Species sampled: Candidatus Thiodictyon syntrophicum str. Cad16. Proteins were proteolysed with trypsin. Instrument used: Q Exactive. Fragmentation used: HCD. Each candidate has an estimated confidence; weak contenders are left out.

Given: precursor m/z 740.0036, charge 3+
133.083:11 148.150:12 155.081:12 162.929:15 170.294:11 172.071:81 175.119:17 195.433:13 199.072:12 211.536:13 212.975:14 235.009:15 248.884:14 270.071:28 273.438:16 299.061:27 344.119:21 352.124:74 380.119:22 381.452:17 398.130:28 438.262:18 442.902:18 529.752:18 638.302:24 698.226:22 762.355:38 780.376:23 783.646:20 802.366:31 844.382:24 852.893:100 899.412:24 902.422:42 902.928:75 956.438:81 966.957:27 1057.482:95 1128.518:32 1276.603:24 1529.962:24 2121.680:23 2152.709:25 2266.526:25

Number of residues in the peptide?
A total of 22 residues.

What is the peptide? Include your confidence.
NGDGAVTAQEFATGHGEQMAAR
Probability: 99%

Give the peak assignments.
- 172.07: b(2)
- 175.12: y(1)
- 270.07: b(3)-NH3
- 344.12: b(4)
- 398.13: b(5)-NH3
- 638.30: y(12)^2
- 762.36: y(7)
- 802.37: y(15)^2
- 844.38: y(16)-NH3^2
- 852.89: y(16)^2
- 899.41: y(8)
- 902.42: y(17)^2
- 902.93: y(17)^2 isotope
- 956.44: y(9)
- 1057.48: y(10)
- 1128.52: y(11)

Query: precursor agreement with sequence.
Against the calculated m/z of 740.0029, the error is +0.9 ppm.